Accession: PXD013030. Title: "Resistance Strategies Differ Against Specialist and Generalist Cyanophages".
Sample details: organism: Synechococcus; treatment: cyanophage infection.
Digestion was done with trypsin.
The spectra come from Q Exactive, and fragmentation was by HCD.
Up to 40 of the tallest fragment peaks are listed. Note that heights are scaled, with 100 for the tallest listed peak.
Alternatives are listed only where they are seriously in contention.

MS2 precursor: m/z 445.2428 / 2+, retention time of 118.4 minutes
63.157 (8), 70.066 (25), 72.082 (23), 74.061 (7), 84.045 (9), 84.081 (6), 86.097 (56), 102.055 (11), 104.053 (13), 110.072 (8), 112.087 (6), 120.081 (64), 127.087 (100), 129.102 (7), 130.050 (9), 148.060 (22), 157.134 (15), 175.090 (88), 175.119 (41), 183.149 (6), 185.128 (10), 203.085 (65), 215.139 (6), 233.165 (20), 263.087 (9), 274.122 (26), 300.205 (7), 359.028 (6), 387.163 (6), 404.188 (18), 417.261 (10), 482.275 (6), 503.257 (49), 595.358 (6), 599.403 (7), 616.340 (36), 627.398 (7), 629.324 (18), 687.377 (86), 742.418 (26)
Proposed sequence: FLRPLDE [50%]; alternatively none of these [50%]
Precursor neutral mass: 888.471 Da
Matched peaks: y1+ 148.060 | y2+ 263.087 | y5+ 629.324 | b3+ 417.261 | b5+ 627.398 | b6+ 742.418 | y1-H2O+ 130.050 | a2+ 233.165 | a5+ 599.403 | internal RPLD 482.275 | Imm-P 70.066 | Imm-E-H2O 84.045 | Imm-L/I 86.097 | Imm-E 102.055 | Imm-R-NH3 112.087 | Imm-F 120.081